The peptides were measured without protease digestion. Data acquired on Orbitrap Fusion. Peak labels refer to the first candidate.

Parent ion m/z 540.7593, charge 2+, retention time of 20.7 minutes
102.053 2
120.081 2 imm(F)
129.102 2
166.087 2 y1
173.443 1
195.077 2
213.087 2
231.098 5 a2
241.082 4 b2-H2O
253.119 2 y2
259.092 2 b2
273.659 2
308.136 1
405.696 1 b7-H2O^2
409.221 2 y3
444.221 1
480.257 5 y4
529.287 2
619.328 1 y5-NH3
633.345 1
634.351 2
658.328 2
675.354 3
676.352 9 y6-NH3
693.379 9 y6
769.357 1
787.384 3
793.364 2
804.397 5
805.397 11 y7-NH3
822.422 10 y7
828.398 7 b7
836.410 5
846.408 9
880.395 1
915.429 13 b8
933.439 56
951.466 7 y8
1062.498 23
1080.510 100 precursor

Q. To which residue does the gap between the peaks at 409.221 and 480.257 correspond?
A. It works out to 71.036, which fits alanine (A) (residue mass 71.037).

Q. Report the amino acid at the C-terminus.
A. That is phenylalanine (F).

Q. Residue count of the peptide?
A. 9 amino acid residues.

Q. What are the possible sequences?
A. EEEGRARSF
How sure: 0.99
Also possible: none

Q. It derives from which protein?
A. Arylsulfatase I (ARSI, Q5FYB1), residues 531 to 539.